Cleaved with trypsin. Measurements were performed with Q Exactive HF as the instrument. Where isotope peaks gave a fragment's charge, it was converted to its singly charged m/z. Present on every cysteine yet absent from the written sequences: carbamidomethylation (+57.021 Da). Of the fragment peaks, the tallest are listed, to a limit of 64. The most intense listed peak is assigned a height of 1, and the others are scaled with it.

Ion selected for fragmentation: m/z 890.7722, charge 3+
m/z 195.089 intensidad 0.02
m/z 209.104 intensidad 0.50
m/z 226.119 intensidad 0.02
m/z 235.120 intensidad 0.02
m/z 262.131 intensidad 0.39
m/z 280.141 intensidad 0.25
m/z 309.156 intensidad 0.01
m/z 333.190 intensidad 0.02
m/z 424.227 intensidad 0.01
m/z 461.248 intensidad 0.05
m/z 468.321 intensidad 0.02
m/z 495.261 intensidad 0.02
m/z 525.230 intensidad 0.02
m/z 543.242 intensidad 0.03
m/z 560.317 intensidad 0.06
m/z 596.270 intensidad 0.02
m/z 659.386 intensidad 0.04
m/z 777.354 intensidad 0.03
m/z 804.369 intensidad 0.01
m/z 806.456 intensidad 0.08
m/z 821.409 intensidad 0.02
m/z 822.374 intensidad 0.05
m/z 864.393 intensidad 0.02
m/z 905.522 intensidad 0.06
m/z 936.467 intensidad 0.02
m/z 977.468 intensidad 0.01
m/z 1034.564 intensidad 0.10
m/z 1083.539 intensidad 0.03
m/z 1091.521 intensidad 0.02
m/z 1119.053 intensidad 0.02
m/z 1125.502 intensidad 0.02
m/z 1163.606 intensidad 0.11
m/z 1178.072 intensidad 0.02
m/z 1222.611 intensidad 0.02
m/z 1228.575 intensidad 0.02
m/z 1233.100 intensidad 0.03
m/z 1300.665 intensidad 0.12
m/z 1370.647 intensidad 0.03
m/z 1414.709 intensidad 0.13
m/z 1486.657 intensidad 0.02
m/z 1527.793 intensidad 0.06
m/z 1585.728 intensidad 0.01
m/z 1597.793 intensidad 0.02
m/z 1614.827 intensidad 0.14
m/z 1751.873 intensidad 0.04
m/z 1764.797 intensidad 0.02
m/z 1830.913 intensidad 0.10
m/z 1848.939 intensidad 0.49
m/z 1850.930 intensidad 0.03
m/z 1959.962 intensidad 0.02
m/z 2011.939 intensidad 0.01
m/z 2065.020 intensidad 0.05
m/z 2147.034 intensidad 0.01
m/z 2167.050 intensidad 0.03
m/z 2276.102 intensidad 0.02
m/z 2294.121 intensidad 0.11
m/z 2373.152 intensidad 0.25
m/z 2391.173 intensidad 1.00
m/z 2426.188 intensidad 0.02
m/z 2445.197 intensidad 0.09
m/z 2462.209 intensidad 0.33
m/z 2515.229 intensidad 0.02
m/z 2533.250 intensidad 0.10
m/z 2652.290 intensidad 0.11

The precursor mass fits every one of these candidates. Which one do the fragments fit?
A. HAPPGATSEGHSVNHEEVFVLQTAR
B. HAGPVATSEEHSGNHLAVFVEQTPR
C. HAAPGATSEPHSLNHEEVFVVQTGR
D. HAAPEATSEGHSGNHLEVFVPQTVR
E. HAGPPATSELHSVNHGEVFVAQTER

The answer is C.

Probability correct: 0.99
Annotation: 2391.17 y22, 209.10 b2, 1848.94 y16, 262.13 b3-H2O, 2462.21 y23, 2373.15 y22-H2O, 280.14 b3, 1614.83 y14, 1414.71 y12, 1300.67 y11, 2294.12 y21, 1163.61 y10, 1830.91 y16-H2O, 1034.56 y9, 2533.25 y24, 2445.20 y23-NH3, 806.46 y7, 905.52 y8, 1527.79 y13, 560.32 y5, 2065.02 y18, 461.25 y4, 822.37 b9, 1751.87 y15, 659.39 y6, 543.24 internal PGATSE, 1370.65 b14, 1083.54 y19^2, 235.12 internal PH, 1222.61 y23-H2O^2, 226.12 internal APG, 2515.23 y24-H2O, 1597.79 y14-NH3, 333.19 y3, 1119.05 y20^2, 1125.50 b12-H2O, 2276.10 y21-H2O, 821.41 y23^3, 1959.96 y17-H2O, 804.37 b9-H2O, 2011.94 b19